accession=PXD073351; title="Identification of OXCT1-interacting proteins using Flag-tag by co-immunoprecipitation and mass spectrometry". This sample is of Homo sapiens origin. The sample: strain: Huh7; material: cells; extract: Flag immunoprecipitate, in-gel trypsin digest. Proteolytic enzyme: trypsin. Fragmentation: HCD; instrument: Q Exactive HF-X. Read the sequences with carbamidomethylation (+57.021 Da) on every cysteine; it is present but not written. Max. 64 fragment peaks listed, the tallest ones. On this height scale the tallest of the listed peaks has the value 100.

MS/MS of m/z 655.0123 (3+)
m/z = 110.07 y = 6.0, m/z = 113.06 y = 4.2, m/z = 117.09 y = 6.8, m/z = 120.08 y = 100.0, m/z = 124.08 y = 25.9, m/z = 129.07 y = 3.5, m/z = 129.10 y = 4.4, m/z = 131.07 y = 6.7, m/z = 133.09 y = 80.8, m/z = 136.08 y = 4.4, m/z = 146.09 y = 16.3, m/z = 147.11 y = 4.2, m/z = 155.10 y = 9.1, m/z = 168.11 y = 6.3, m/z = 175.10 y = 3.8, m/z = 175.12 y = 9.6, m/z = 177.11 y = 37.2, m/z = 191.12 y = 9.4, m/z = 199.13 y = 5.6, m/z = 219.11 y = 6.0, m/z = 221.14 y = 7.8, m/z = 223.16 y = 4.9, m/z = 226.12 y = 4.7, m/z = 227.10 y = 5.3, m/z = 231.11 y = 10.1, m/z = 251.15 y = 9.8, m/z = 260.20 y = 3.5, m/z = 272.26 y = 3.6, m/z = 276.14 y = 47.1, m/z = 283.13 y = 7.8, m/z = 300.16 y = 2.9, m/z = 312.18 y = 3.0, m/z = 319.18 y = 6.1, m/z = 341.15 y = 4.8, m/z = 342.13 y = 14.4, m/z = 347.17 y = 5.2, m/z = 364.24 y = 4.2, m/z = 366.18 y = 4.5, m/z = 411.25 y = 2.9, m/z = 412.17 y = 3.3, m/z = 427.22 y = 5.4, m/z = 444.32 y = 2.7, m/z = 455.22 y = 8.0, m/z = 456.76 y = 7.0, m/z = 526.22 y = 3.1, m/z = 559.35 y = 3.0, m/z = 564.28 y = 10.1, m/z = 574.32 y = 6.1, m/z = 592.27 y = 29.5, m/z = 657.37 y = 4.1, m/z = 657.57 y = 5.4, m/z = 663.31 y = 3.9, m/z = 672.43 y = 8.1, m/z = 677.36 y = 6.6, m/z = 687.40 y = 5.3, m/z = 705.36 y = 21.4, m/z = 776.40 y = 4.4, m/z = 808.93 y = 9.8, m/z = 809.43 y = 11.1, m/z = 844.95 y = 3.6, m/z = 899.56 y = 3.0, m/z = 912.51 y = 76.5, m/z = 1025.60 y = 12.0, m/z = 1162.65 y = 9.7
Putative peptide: GAFAPEDIHIPQIYVHR
Conf.: 0.99
Also possible: none close
Modified residues: none | Backbone bonds with an ion: 10 of 16 | Source protein: Succinyl-CoA:3-ketoacid coenzyme A transferase 1, mitochondrial (OXCT1, P55809) | Peptide ends: one end was not made by the enzyme | Order taken from the database: G1-A2, P5-I8, P11-Q12, I13-Y14
Marked peaks: y1 at 175.12, y2 at 312.18, y3 at 411.25, y5 at 687.40, y7 at 912.51, y7++ at 456.76, y8 at 1025.60, y9 at 1162.65, y13++ at 808.93, b2 at 129.07, b3 at 276.14, b4 at 347.17, a4 at 319.18, PED internal at 342.13, IHI internal at 364.24, DIH internal at 366.18, PEDI internal at 455.22, PEDIH internal at 592.27, PEDIHI internal at 705.36, imm H at 110.07, imm F at 120.08, imm Y at 136.08, y13++ M+1 at 809.43